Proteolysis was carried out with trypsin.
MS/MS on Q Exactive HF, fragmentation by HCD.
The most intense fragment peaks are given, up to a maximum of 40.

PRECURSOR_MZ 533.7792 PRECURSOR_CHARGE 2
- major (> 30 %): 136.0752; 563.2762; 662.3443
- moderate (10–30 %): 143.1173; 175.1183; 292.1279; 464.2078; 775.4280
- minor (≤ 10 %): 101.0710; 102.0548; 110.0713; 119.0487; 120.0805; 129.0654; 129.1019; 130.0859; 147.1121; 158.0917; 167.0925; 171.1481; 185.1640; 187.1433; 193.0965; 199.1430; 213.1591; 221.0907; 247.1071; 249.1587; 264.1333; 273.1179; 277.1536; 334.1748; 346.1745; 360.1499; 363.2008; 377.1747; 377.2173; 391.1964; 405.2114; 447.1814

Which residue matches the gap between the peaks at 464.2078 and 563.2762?
Gap: 99.0684 | Match: valine (V) | Residue mass: 99.0684

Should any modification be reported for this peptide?
No modifications to list.

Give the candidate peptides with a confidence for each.
AGYIVVSSDR - very high

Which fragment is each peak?
101.0710  a(2)
129.0654  b(2)
136.0752  imm(Y)
158.0917  y(1)-NH3
171.1481  internal-VV-CO
175.1183  y(1)
185.1640  internal-IV-CO
193.0965  internal-GY-CO
199.1430  internal-VV
213.1591  internal-IV
221.0907  internal-GY
249.1587  internal-YI-CO
264.1333  a(3)
273.1179  y(2)-NH3
277.1536  internal-YI
292.1279  b(3)
334.1748  internal-GYI
360.1499  y(3)-NH3
377.1747  y(3)
377.2173  a(4)
405.2114  b(4)
447.1814  y(4)-NH3
464.2078  y(4)
563.2762  y(5)
662.3443  y(6)
775.4280  y(7)

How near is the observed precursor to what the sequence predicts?
Computed m/z 533.7800, giving -1.5 ppm error.

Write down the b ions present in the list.
b2, b3 and b4.

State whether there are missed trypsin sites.
No site was missed.